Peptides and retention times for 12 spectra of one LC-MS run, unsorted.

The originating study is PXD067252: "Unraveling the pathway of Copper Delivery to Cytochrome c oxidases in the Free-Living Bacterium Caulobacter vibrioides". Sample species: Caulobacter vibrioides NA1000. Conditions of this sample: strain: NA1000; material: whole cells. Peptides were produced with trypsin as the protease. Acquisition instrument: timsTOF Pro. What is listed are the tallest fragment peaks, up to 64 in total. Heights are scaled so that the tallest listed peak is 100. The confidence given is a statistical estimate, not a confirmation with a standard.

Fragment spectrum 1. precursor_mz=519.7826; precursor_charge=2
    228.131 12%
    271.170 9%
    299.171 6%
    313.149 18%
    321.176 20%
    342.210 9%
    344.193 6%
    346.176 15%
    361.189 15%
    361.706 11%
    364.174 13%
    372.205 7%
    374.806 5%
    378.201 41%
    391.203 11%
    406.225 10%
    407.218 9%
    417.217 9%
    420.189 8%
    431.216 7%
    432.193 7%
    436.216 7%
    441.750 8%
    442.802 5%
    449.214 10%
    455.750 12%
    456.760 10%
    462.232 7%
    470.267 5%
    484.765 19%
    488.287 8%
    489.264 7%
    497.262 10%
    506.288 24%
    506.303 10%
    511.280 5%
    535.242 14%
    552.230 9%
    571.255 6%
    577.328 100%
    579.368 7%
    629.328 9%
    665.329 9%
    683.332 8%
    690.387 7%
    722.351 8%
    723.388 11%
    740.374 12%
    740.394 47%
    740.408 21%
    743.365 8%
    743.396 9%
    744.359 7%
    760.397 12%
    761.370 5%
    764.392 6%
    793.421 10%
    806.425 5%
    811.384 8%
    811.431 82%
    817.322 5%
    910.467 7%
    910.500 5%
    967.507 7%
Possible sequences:
- AGVAYAKGSSK (confidence 0.99)
Peak annotations:
228.131	b3
299.171	b4
321.176	y3
344.193	int(AKGS)
378.201	y4
406.225	y8^2+
455.750	y9^2+
462.232	b5
488.287	y5-H2O
489.264	y5-NH3
506.288	y5
577.328	y6
740.394	y7
793.421	y8-H2O
811.431	y8
910.500	y9
967.507	y10
tR = 11.7 min

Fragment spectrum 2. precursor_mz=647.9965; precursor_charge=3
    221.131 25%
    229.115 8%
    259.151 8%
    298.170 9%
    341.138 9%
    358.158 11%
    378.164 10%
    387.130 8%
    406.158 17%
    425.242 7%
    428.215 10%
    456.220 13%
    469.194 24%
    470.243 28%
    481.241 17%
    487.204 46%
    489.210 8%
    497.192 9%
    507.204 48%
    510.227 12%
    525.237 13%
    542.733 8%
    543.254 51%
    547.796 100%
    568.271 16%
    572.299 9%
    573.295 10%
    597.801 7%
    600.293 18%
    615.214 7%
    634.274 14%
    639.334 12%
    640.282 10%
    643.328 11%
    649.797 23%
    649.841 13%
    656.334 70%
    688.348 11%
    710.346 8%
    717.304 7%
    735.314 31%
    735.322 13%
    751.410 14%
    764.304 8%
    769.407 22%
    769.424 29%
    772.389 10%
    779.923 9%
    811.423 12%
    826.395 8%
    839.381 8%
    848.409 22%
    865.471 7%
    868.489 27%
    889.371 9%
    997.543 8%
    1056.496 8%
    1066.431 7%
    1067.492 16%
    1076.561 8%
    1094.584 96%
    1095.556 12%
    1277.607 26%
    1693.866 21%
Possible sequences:
- TFEELDIPEVLLSGDHK (confidence 0.99)
Peak annotations:
221.131	a2
378.164	b3
406.158	int(FEE)
456.220	y4
487.204	int(EELD)
507.204	b4
525.237	y5-H2O
543.254	y5
547.796	y10^2+
656.334	y6
717.304	b6-H2O
735.322	b6
751.410	y7-H2O
769.424	y7
848.409	b7
868.489	y8
997.543	y9
1056.496	b9-H2O
1076.561	y10-H2O
1094.584	y10
1693.866	y15
tR = 44.8 min

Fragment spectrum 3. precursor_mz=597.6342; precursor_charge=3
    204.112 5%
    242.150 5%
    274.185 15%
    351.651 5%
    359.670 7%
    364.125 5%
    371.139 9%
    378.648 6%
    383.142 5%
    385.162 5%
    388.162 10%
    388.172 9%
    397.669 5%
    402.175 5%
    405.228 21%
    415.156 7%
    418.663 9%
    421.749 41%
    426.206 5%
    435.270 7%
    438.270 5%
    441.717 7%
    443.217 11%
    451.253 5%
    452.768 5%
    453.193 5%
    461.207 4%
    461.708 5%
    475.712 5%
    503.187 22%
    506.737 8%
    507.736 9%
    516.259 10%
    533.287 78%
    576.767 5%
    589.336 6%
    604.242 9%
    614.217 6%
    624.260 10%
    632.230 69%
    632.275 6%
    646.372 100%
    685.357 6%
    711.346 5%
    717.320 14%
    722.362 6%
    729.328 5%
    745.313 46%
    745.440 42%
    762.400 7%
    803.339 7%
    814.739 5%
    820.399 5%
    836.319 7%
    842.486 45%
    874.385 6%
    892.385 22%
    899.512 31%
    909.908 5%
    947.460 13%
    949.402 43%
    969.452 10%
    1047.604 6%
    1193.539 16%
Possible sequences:
- SYHDEIFGPVLQMVR (confidence 0.99)
Peak annotations:
242.150	int(LQ)
274.185	y2
388.162	b3
405.228	y3
421.749	y7^2+
438.270	int(PVLQ)
503.187	b4
516.259	y4-NH3
533.287	y4
614.217	b5-H2O
632.230	b5
646.372	y5
717.320	a6
745.313	b6
745.440	y6
842.486	y7
892.385	b7
899.512	y8
949.402	b8
tR = 42.9 min

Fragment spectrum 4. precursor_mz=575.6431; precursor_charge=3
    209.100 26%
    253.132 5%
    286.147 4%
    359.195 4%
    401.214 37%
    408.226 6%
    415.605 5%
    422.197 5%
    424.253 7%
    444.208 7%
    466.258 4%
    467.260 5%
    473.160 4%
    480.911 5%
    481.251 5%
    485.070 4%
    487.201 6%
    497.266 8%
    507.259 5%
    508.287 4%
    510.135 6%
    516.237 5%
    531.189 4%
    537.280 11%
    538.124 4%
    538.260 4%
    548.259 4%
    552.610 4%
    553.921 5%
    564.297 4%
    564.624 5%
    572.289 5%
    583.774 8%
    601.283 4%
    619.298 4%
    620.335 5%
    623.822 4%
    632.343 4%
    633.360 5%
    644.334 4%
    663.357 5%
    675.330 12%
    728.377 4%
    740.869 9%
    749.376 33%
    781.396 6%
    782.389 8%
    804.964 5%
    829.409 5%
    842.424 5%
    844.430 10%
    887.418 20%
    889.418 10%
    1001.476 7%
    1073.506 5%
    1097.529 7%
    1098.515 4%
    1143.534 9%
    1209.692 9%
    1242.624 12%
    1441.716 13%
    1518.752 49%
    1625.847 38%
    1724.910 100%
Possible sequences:
- VKGPTVAAGYHKDPER (confidence 0.99)
Peak annotations:
286.147	y2-H2O
401.214	y3
466.258	b5-NH3
480.911	y13^3+
516.237	y4
572.289	y10^2+
644.334	y5
740.869	y14-NH3^2+
749.376	y14^2+
781.396	y6
1001.476	y8
1143.534	y10
1209.692	b12
1242.624	y11
1625.847	y15
1724.910	parent
tR = 17.6 min

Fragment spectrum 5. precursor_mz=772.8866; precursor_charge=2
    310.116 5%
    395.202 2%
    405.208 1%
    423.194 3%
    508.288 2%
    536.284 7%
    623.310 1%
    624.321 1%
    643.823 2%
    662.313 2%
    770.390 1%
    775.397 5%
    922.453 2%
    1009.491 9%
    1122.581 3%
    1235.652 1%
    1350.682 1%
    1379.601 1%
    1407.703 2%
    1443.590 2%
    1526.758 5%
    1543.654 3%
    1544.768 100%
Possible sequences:
- HGDIISFLQETER (confidence 0.99)
Peak annotations:
310.116	b3
395.202	a4
405.208	y3
423.194	b4
508.288	a5
536.284	b5
623.310	b6
662.313	y5
770.390	b7
775.397	y6
922.453	y7
1009.491	y8
1122.581	y9
1235.652	y10
1350.682	y11
1407.703	y12
1544.768	parent
tR = 38.9 min

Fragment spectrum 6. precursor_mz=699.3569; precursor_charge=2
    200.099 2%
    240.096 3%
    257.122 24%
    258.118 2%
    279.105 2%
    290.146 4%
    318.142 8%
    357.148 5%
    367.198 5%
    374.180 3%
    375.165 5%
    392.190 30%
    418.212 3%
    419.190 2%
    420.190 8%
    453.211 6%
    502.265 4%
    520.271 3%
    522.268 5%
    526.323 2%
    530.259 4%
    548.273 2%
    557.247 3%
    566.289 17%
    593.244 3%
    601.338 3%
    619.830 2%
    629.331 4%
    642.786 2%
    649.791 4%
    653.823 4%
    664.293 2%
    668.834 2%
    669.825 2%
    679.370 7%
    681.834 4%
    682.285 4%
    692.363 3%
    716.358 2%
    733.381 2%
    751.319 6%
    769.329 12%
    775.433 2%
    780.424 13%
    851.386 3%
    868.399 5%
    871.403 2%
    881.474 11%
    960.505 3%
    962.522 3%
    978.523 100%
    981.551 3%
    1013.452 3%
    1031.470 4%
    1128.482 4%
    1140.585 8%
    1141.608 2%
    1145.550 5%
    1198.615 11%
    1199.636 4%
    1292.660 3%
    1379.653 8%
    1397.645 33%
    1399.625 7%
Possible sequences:
- AQGYPTTIIYDR (confidence 0.99)
Peak annotations:
200.099	b2
240.096	b3-NH3
257.122	b3
290.146	y2
392.190	a4
419.190	int(GYPT)
420.190	b4
453.211	y3
526.323	int(PTTII)
548.273	y4-H2O
566.289	y4
679.370	y5
780.424	y6
881.474	y7
960.505	y8-H2O
978.523	y8
1141.608	y9
1198.615	y10
tR = 32.9 min

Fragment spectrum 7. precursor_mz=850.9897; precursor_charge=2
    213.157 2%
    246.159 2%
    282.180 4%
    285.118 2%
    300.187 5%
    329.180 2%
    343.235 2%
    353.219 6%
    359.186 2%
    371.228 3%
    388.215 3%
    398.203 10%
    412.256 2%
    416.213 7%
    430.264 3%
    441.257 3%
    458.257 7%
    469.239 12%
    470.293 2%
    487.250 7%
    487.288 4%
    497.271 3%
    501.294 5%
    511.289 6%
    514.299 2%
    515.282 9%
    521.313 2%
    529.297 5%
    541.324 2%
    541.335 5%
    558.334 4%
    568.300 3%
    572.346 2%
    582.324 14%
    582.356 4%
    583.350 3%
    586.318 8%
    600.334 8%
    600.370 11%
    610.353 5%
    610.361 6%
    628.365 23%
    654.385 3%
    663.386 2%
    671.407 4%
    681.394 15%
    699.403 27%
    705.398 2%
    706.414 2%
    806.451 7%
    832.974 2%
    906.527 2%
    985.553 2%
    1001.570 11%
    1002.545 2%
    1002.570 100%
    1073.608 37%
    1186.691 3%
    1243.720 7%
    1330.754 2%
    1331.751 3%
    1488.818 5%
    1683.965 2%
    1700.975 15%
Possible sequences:
- LVSASGLAPVTFAAAVAR (confidence 0.99)
Peak annotations:
213.157	b2
246.159	y2
282.180	b3-H2O
300.187	b3
329.180	int(ASGL)
343.235	a4
353.219	b4-H2O
371.228	b4
430.264	a5
458.257	b5
487.288	a6
497.271	b6-H2O
515.282	b6
558.334	y6
600.370	a7
610.353	b7-H2O
628.365	b7
671.407	a8
681.394	b8-H2O
699.403	b8
705.398	y7
806.451	y8
985.553	y10-NH3
1002.570	y10
1073.608	y11
1186.691	y12
1243.720	y13
1330.754	y14
1331.751	y14 isotope
1488.818	y16
1700.975	parent
tR = 42.5 min

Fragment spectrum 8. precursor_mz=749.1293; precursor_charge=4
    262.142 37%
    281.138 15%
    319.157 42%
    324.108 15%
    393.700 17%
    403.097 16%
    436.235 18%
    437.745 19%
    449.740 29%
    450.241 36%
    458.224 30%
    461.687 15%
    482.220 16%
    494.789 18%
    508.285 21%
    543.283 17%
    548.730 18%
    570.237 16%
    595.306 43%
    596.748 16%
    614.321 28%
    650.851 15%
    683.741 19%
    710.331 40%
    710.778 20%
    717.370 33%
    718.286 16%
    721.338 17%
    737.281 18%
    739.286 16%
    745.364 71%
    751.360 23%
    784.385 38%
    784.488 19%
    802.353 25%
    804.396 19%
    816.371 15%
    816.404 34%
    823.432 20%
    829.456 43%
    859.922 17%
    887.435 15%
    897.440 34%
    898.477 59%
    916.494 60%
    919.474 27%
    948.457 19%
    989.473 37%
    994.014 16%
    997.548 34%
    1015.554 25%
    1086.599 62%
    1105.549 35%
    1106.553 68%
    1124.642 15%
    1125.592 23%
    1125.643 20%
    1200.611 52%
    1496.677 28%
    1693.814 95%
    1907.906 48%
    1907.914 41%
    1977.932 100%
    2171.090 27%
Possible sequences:
- IGYRPEISVADVESGKADPWLDLYGKD (confidence 0.99)
Peak annotations:
262.142	y2
319.157	y3
449.740	b8-H2O^2+
450.241	b8-NH3^2+
482.220	y4
508.285	b9^2+
595.306	y5
650.851	b12^2+
710.331	y6
823.432	y7
829.456	b7
887.435	y24^3+
898.477	b8-H2O
916.494	b8
997.548	b9-H2O
1015.554	b9
1086.599	b10
1106.553	y9
1693.814	y15
1907.906	y17
2171.090	b20
tR = 41.6 min

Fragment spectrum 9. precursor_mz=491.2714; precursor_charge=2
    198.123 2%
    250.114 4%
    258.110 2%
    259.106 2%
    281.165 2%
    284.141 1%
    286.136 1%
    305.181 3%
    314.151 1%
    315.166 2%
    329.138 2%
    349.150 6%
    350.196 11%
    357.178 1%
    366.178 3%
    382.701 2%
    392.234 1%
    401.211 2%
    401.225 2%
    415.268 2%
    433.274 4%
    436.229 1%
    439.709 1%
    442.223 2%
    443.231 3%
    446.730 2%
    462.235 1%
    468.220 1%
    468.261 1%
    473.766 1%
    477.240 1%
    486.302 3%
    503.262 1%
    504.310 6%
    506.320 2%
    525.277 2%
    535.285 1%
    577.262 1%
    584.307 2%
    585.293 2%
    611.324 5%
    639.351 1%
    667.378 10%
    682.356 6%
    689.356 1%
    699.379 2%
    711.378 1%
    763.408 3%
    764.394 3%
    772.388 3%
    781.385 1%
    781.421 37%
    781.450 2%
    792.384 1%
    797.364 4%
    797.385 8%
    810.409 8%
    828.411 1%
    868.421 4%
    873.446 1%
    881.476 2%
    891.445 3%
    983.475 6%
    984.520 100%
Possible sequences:
- TVNYAKGTK (confidence 0.99)
Peak annotations:
305.181	y3
315.166	b3
349.150	int(NYA)
382.701	y7-NH3^2+
415.268	y4-H2O
433.274	y4
486.302	y5-H2O
504.310	y5
667.378	y6
763.408	y7-H2O
764.394	y7-NH3
781.421	y7
tR = 11.4 min

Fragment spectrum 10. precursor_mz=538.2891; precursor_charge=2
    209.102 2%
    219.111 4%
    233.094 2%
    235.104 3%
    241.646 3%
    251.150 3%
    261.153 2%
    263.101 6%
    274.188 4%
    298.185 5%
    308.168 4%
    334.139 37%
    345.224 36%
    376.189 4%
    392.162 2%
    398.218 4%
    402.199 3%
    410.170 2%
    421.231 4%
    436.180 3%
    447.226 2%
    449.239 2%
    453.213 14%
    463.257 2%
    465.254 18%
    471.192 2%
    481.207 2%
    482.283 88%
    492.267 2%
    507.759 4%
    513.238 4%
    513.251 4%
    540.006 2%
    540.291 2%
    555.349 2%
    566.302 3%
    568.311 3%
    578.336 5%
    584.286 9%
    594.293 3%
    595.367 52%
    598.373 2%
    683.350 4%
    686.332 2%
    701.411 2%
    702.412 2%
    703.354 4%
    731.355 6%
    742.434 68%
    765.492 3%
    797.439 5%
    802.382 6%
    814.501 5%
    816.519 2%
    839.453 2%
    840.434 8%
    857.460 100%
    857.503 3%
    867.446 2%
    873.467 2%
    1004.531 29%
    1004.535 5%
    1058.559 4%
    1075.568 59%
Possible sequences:
- AFDFLHAVR (confidence 0.99)
Peak annotations:
209.102	int(HA)
219.111	b2
241.646	y4^2+
251.150	int(LH)
263.101	int(FD)
274.188	y2
298.185	y5^2+
334.139	b3
345.224	y3
376.189	int(DFL)
398.218	int(FLH)
410.170	int(FDF)
453.213	a4
465.254	y4-NH3
481.207	b4
482.283	y4
578.336	y5-NH3
594.293	b5
595.367	y5
703.354	a6
731.355	b6
742.434	y6
802.382	b7
839.453	y7-H2O
840.434	y7-NH3
857.460	y7
1004.531	y8
1075.568	parent
tR = 37.1 min

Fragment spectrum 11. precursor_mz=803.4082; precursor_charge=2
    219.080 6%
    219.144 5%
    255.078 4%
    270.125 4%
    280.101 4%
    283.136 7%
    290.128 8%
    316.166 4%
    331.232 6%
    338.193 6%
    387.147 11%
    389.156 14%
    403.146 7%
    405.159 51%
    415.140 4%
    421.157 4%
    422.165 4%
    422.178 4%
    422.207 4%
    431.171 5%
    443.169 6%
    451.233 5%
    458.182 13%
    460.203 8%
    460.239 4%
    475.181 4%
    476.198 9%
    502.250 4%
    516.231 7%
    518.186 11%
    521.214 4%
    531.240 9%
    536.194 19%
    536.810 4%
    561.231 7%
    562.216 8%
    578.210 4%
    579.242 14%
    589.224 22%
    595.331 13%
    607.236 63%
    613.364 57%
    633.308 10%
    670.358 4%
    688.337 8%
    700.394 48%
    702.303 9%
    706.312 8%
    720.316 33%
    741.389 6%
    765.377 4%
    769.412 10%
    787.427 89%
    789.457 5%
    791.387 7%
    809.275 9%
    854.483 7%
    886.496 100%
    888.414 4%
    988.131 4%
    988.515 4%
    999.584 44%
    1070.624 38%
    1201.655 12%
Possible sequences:
- SMWMAIVSSPANLAK (confidence 0.99)
Peak annotations:
219.080	b2
283.136	int(PAN)
316.166	int(MAI)
331.232	y3
387.147	b3-H2O
405.159	b3
502.250	int(WMAI)
518.186	b4-H2O
536.194	b4
579.242	a5
589.224	b5-H2O
607.236	b5
613.364	y6
700.394	y7
702.303	b6-H2O
720.316	b6
769.412	y8-H2O
787.427	y8
886.496	y9
888.414	b8-H2O
999.584	y10
1070.624	y11
1201.655	y12
tR = 43.1 min

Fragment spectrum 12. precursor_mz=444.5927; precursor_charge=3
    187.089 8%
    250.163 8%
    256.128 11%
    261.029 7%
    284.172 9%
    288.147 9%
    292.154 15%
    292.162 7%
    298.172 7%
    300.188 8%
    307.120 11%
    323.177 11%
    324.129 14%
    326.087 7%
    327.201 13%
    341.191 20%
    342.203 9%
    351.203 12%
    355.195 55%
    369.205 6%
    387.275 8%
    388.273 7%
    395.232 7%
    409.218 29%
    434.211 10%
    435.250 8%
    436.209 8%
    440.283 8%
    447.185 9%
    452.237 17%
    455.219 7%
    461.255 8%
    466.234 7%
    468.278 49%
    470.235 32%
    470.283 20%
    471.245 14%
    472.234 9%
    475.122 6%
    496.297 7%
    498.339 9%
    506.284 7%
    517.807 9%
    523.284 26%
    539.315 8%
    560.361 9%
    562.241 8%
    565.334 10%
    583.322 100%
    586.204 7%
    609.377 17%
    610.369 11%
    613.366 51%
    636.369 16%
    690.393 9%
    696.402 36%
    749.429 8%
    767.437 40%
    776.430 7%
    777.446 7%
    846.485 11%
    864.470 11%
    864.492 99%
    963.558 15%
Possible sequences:
- LPSAVPALLEGHK (confidence 0.99)
Peak annotations:
256.128	int(PSA)
284.172	y2
292.162	y5^2+
298.172	b3
324.129	int(EGH)
341.191	y3
351.203	b4-H2O
355.195	int(PSAV)
440.283	a5
468.278	b5
470.235	y4
517.807	y10^2+
523.284	int(PSAVPA)
565.334	b6
583.322	y5
636.369	b7
696.402	y6
749.429	y7-H2O
767.437	y7
846.485	y8-H2O
864.492	y8
963.558	y9
tR = 35.8 min